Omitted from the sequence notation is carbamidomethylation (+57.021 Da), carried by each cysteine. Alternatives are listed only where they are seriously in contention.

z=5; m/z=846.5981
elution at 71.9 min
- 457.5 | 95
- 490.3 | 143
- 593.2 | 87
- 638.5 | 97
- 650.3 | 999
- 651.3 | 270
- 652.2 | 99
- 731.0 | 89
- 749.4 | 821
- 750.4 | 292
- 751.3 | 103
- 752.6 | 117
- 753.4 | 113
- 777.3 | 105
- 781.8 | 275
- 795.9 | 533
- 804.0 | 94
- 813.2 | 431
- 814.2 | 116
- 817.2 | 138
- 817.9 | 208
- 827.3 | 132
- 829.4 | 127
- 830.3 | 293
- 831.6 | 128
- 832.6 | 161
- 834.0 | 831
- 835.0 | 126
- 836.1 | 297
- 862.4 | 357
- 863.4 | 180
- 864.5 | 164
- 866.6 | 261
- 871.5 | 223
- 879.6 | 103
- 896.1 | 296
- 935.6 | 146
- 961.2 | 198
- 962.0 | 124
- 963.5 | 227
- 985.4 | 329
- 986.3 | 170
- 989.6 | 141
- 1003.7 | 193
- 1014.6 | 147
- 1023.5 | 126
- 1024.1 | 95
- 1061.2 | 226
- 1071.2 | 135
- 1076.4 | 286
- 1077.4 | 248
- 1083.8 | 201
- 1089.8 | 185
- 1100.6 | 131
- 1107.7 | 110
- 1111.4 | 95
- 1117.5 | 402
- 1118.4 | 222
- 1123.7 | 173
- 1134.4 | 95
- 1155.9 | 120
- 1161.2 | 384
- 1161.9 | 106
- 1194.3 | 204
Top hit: EGRPFSGVTACLDFCAHAHRDLHNMQNGSTLVCTLTR
P(correct): 90%
Theoretical neutral mass: 4227.9572 Da
Mass error: -0.7 ppm
Share of listed intensity explained: 34%
Backbone bonds with an ion: 9 of 36
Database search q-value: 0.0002
Taxon: Homo sapiens
Order taken from the database: E1-V8, T9-D21, H23-N27, G28-S29, T34-R37
Peak annotations:
mz,ion
490.3,y4
650.3,y5
749.4,y6
862.4,y7
963.5,y8
1107.7,y10
866.6,y15++
830.3,b8
795.9,b21+++
985.4,y25+++ or b10-NH3
651.3,y5 13C
750.4,y6 13C
863.4,y7 13C

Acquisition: Enzyme: trypsin. Instrument: LTQ Orbitrap Elite (fragmentation by CID). MS2 resolution: low (0.5 m/z tolerance).